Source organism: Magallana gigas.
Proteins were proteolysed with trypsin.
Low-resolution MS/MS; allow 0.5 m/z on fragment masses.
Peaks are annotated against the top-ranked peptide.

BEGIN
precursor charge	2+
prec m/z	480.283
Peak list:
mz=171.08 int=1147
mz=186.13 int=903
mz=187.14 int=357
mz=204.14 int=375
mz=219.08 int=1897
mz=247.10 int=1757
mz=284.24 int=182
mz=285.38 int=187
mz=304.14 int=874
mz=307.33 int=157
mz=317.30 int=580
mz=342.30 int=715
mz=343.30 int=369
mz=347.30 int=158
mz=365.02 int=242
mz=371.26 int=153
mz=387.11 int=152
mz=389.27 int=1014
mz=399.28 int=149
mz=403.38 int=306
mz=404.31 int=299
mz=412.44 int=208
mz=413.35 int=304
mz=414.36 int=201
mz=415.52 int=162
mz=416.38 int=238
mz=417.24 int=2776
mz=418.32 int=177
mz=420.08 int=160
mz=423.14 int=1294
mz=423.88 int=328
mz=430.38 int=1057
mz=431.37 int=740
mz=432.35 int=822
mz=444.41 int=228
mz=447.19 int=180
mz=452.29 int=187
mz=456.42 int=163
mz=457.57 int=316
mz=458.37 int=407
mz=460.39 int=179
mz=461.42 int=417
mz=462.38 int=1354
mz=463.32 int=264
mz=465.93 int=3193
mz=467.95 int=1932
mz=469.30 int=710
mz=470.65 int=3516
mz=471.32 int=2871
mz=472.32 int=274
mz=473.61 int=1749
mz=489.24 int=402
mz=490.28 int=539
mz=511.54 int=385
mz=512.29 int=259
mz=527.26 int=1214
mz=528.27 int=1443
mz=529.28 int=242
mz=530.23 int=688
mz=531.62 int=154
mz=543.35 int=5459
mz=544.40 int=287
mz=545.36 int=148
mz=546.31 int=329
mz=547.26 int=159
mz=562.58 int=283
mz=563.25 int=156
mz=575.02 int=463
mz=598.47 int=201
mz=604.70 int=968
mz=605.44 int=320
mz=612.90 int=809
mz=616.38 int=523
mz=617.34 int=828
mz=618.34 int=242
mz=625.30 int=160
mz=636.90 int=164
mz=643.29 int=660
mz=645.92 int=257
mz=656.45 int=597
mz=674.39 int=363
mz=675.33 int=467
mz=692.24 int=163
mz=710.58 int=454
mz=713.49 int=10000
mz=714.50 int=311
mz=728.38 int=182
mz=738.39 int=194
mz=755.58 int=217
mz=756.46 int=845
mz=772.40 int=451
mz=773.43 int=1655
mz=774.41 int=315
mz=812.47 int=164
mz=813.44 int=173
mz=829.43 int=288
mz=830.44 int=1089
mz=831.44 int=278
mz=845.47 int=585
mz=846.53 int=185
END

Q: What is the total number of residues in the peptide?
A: Residue count: 9.

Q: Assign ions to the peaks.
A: 204.14 [y2], 317.30 [y3], 430.38 [y4], 543.35 [y5], 656.45 [y6], 713.49 [y7], 247.10 [b2], 304.14 [b3], 417.24 [b4], 530.23 [b5], 643.29 [b6], 756.46 [b7], 186.13 [y2-H2O], 413.35 [y4-NH3], 219.08 [a2], 471.32 [p-H2O²⁺], 418.32 [b4 isotope], 544.40 [y5 isotope], 714.50 [y7 isotope]

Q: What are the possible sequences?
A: DMGILLLGK
Confidence: 99%

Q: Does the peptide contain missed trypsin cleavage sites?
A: No.